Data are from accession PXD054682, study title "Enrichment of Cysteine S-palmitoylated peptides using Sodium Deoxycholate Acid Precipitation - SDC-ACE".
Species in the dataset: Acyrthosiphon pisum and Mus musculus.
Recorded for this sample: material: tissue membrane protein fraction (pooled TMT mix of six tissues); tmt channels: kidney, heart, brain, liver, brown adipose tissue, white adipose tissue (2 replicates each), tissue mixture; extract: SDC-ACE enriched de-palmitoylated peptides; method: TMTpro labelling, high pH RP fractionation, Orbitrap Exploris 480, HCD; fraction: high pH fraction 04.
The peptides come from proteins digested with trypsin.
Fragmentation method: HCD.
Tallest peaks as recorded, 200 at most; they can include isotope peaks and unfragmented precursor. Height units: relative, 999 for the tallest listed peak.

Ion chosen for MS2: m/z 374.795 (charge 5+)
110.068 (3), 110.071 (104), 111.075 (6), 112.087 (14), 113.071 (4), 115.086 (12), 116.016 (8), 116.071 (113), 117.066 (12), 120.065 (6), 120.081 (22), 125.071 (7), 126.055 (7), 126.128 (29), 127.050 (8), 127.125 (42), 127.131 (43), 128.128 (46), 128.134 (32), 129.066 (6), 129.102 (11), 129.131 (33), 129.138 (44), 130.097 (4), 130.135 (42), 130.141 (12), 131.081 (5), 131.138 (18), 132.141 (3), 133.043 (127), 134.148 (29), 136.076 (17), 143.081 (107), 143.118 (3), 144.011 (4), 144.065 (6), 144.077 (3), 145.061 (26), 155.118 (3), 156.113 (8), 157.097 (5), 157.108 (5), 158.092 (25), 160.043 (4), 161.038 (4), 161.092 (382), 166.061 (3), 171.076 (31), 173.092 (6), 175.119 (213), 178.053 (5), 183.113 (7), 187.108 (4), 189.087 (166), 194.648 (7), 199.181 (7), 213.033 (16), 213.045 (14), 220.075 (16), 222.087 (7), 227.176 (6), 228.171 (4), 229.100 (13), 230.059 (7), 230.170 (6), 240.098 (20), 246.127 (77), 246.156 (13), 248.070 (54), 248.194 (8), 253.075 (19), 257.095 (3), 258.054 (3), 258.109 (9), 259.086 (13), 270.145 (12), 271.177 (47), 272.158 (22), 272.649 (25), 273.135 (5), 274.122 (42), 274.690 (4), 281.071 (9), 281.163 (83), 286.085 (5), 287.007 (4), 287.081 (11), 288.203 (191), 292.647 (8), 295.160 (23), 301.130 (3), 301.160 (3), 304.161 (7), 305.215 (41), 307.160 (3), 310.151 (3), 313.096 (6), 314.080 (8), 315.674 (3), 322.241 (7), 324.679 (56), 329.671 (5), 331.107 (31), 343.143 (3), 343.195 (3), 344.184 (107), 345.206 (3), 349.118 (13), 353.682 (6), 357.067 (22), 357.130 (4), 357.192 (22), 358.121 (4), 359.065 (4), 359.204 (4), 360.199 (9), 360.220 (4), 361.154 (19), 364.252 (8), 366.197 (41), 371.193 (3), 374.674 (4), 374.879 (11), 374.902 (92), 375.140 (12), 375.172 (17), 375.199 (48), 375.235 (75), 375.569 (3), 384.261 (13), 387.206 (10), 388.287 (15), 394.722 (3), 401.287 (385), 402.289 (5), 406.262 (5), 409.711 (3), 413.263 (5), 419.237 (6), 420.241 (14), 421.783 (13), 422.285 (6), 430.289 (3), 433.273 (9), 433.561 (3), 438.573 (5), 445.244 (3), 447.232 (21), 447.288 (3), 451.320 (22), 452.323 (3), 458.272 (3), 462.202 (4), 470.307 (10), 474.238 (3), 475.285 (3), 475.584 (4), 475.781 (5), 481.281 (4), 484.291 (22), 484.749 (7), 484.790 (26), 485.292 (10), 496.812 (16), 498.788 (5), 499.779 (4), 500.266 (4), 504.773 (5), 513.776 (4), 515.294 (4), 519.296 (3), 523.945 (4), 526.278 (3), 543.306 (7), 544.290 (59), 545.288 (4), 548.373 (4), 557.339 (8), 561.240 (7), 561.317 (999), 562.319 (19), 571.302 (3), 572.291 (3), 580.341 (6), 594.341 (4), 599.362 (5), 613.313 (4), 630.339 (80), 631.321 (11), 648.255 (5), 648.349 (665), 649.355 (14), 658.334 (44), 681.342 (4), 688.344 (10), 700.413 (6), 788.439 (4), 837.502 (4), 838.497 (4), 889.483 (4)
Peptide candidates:
* [+304.2071]-QFHATHYHPSNAR, 60%
Peak annotations:
H immonium 110.07
H immonium M+1 111.08
R-NH3 immonium 112.09
F immonium 120.08
reporter ion 126.13
reporter ion 127.13
reporter ion 127.13
reporter ion 128.13
reporter ion 128.13
reporter ion 129.13
reporter ion 129.14
reporter ion 130.14
reporter ion 130.14
reporter ion 131.14
reporter ion 132.14
reporter ion 134.15
Y immonium 136.08
y1-H2O 157.11
y1-NH3 158.09
y1 175.12
y2 246.16
y5^2+ 272.65
cleaved tag 305.22
b3^2+ 359.20
y3 360.20
precursor-H2O^5+ 371.19
b4^2+ 394.72
b1 433.27
b5^2+ 445.24
y4 447.23
b6-H2O^2+ 504.77
b6^2+ 513.78
y5-H2O 526.28
y5 544.29
b2 580.34
y6 681.34
b4 788.44
b5 889.48